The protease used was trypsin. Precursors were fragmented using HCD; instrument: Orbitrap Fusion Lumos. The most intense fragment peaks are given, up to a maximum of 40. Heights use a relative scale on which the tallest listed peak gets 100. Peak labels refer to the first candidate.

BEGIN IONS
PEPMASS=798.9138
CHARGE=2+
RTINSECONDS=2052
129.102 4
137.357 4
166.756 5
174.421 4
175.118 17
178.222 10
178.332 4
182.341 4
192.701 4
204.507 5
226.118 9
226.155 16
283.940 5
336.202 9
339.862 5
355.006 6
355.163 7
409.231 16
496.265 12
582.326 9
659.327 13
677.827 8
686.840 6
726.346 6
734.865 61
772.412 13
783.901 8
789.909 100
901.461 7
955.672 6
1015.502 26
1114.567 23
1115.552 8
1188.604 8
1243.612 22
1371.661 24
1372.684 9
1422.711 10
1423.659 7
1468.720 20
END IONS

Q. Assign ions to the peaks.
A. 175.12 y1 | 226.12 PQ internal | 226.16 b2 | 336.20 b3-H2O | 355.16 PQE internal | 409.23 y3 | 496.27 y4 | 582.33 b5 | 659.33 y5 | 677.83 y11-NH3++ | 726.35 y12-NH3++ | 734.87 y12++ | 772.41 y6 | 789.91 precursor-H2O++ | 901.46 y7 | 1015.50 y8 | 1114.57 y9 | 1188.60 b10 | 1243.61 y10 | 1371.66 y11 | 1422.71 b12 | 1468.72 y12

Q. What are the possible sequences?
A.
  KPQEVNELYSPHR (99%)